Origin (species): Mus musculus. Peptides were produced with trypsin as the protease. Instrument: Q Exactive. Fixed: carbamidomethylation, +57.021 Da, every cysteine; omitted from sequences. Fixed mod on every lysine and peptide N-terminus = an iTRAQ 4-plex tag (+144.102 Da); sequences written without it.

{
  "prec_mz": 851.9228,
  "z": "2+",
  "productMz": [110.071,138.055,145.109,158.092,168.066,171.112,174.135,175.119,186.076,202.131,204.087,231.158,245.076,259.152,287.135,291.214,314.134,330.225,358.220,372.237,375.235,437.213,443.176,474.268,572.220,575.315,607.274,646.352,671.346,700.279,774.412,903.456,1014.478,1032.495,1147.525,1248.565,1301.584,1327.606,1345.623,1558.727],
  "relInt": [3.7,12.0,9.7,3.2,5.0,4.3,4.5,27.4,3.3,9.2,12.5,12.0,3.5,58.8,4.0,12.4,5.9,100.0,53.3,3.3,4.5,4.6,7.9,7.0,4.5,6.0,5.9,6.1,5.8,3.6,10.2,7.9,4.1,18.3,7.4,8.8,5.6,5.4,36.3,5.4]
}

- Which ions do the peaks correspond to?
  145.11 whole tag | 158.09 y1-NH3+ | 171.11 internal-GL | 174.14 a1+ | 175.12 y1+ | 202.13 b1+ | 231.16 a2+ | 245.08 internal-DE | 259.15 b2+ | 287.14 y2-NH3+ | 314.13 internal-PTD | 330.23 a3+ | 358.22 b3+ | 443.18 internal-PTDE | 474.27 y4+ | 572.22 internal-PTDEE | 575.32 y5+ | 646.35 y6+ | 671.35 b6+ | 700.28 internal-PTDEEQ | 774.41 y7+ | 903.46 y8+ | 1014.48 y9-H2O+ | 1032.50 y9+ | 1147.53 y10+ | 1248.57 y11+ | 1327.61 y12-H2O+ | 1345.62 y12+

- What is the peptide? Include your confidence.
  GGVPTDEEQATGLER (prob. 99%)

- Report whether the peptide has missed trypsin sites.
  Missed cleavages: none.

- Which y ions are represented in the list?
  y1, y4, y5, y6, y7, y8, y9, y10, y11 and y12.

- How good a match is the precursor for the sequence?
  The computed m/z is 851.9218; the error is therefore +1.1 ppm.